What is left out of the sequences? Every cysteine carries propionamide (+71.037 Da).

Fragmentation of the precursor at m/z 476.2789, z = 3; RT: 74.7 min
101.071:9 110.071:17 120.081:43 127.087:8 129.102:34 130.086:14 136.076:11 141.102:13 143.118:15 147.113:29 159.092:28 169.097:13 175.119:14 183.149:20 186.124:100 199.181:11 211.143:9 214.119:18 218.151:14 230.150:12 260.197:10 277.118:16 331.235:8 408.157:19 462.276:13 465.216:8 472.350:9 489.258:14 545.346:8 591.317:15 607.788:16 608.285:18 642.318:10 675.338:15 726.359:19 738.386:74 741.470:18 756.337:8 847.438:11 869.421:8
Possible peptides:
- KLHFQDIIWVK - 90%
PTMs: none | Elemental formula: C70H107N17O15 | Bond coverage: 3 of 10 | Protein match: Histone-lysine N-methyltransferase NSD2 (NSD2, O96028) | Taxon: Homo sapiens | Measured neutral mass: 1425.815 Da
What each peak is: 101.07 (Q immonium), 110.07 (H immonium), 120.08 (F immonium), 129.10 (y1-H2O), 130.09 (y1-NH3), 147.11 (y1), 159.09 (W immonium), 545.35 (y4), 591.32 (b9++)

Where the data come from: This one is from Homo sapiens. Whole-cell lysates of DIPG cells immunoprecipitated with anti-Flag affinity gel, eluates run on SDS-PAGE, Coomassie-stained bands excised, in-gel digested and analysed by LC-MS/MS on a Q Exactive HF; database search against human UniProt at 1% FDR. The digesting enzyme was trypsin. Acquisition details: instrument Q Exactive HF, fragmentation HCD.